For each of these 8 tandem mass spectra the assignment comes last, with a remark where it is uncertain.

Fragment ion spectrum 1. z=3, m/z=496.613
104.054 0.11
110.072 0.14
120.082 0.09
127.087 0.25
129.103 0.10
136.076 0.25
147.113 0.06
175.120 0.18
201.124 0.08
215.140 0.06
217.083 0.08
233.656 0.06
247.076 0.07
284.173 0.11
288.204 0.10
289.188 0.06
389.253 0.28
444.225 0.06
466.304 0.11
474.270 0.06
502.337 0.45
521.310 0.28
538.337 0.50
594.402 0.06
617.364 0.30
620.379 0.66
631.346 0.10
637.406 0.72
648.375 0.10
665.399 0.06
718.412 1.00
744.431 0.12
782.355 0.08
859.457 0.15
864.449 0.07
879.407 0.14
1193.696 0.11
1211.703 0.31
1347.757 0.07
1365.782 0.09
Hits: unidentified

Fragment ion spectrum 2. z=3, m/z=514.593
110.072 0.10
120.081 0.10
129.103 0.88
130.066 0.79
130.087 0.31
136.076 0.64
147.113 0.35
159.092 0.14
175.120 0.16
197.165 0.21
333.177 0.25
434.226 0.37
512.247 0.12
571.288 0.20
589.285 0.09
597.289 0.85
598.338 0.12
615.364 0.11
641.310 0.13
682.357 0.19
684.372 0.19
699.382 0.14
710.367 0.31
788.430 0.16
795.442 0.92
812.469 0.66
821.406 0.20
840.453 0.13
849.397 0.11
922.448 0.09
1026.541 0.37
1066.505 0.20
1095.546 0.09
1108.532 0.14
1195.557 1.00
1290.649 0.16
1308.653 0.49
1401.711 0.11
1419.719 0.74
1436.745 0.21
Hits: unknown

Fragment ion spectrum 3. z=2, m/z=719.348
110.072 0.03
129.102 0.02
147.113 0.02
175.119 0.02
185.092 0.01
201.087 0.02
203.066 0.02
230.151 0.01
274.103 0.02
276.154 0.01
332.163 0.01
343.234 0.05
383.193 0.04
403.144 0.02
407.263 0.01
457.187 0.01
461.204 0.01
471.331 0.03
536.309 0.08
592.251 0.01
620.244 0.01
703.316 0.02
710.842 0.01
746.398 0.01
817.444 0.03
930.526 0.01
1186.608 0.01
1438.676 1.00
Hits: unidentified

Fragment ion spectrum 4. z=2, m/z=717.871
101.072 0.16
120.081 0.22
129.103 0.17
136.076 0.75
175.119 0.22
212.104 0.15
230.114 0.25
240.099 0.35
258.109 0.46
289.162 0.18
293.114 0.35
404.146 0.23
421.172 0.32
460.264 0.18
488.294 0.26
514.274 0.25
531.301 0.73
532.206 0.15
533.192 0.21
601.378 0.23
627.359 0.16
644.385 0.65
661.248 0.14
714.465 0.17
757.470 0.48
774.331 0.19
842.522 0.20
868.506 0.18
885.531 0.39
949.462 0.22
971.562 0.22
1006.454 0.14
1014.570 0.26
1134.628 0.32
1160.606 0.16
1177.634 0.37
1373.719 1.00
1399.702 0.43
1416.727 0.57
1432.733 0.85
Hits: no peptide assigned

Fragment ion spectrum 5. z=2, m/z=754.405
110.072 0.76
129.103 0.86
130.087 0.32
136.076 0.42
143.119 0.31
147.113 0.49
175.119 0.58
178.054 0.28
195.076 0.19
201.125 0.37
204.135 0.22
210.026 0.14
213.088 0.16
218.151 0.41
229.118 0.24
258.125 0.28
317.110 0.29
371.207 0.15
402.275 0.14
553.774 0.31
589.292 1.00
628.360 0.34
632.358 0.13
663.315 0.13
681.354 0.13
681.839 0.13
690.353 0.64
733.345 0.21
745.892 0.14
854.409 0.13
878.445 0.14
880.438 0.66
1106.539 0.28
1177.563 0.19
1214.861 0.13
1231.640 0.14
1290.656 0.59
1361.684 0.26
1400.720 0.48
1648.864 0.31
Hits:
1) AWLTHRDPEALAK, probability 0.99
Peak identities: imm(H) (110.072); y1-H2O (129.103); y1-NH3 (130.087); y1 (147.113); y2-NH3 (201.125); internal DP (213.088); y2 (218.151); b2 (258.125); b3 (371.207); y4 (402.275); b9++ (553.774); b10++ (589.292); y6 (628.360); b12++ (681.354); parent-NH3++ (745.892); b7 (880.438); b9 (1106.539); b10 (1177.563); b11 (1290.656); b12 (1361.684)

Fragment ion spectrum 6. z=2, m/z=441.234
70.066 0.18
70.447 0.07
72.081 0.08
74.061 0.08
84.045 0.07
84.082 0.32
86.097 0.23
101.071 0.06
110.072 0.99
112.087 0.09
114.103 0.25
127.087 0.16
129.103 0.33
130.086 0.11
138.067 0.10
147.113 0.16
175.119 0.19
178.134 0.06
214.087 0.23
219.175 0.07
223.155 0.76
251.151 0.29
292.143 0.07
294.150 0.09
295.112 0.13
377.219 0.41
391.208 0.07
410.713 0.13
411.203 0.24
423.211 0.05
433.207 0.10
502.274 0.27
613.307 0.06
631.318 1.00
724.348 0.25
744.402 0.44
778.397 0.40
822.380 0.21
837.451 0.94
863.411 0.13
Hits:
1) HIEGAAQR, probability 0.85
Peak identities: imm(E-H2O) (84.045); imm(L/I) (86.097); imm(Q) (101.071); imm(H) (110.072); imm(R-NH3) (112.087); y1 (175.119); a2 (223.155); b2 (251.151); y5 (502.274); y6-H2O (613.307); y6 (631.318); y7 (744.402)

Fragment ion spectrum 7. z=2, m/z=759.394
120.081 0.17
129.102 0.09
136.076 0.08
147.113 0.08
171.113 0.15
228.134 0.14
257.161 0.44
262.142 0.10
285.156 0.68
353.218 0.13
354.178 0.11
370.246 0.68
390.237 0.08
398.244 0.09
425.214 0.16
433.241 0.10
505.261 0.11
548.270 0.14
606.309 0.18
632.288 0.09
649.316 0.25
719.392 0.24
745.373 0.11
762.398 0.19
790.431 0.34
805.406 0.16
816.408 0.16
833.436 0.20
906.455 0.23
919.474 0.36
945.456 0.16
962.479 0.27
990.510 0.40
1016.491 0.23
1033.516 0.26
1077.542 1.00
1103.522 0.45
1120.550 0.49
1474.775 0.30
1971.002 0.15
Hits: unknown

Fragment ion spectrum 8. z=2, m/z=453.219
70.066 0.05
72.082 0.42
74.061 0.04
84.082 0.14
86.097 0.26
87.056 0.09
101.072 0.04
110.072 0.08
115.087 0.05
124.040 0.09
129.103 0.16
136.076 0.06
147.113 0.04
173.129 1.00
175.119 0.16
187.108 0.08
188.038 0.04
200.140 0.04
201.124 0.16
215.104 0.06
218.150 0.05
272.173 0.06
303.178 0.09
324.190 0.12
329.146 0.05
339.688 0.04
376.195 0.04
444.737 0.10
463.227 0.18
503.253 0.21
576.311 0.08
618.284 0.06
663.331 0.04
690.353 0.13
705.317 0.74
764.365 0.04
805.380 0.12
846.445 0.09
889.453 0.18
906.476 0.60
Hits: no reliable match

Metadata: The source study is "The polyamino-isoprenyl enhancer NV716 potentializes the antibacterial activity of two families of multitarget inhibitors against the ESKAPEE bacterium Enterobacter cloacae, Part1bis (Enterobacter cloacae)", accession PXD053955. Species of origin: Enterobacter cloacae. Proteins were proteolysed with trypsin. What were the spectra measured on? Q Exactive Plus. Multiply charged fragments may be listed at their singly charged m/z, since the data were charge-deconvoluted.